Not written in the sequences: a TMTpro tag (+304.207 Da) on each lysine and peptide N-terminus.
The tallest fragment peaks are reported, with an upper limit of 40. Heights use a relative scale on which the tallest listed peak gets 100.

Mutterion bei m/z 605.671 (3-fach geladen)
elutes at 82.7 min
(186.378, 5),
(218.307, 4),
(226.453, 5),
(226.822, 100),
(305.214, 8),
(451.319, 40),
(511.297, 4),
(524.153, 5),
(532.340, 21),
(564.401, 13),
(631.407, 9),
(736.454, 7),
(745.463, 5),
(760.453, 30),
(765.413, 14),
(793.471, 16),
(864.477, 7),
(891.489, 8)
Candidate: NLVEMMGGDIK - firm
Chemical formula: C66[13C]14H137N15[15N]4O23S2
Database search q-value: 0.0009
Protein: histidine kinase (Bd3779, Q6MGY7)
Organism: Bdellovibrio bacteriovorus
Observed mass: 1813.991 Da
Residues the ladder does not order: N1-L2, G8-D9
Ion assignments: cleaved tag 305.214, y1 451.319, b2 532.340, y2 564.401, b3 631.407, y4 736.454, b4 760.453, y5 793.471, b5 891.489

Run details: Origin (species): Bdellovibrio bacteriovorus HD100. Conditions of this sample: strain: HD100 and K-12 MG1655; material: cell pellet; genotype: wild type; medium: Ca/HEPES buffer. Proteins were cut into peptides with trypsin. Mass spectrometer: Orbitrap Fusion Lumos.